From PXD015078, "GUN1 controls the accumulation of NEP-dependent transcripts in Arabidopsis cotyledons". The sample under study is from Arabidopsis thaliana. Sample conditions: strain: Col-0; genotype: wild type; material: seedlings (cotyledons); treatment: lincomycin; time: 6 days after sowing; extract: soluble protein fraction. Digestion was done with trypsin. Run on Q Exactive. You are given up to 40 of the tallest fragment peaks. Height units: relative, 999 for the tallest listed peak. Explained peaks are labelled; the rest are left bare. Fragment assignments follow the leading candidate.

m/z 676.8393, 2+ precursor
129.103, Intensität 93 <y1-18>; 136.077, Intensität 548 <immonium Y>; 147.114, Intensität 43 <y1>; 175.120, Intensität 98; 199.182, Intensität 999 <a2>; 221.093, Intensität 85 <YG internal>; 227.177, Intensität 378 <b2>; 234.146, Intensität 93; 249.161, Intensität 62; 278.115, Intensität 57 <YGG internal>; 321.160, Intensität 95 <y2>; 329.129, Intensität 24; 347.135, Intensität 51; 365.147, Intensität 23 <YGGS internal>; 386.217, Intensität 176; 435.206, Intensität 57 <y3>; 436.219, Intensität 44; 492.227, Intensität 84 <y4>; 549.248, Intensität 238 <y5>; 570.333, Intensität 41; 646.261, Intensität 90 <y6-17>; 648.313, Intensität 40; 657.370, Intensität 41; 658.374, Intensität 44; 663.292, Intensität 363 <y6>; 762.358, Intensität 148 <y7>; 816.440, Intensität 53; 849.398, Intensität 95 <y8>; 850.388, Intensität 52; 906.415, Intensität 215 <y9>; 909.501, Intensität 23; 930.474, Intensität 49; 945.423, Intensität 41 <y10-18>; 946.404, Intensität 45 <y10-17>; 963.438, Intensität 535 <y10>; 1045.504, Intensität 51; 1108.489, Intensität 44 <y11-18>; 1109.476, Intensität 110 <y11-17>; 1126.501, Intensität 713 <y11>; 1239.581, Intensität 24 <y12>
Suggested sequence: IIYGGSVNGGNC[+71.0371]K
Conf.: 0.90
Modifications: propionamide on C12; Elemental formula: C57H93N17O19S; Precursor mass error: +6.4 ppm; Matched intensity: 84%; Cleavages seen: 12 of 12; Source protein: Triosephosphate isomerase, cytosolic (CTIMC, P48491); Location: 207-219; Species: Arabidopsis thaliana; Neutral mass: 1351.664 Da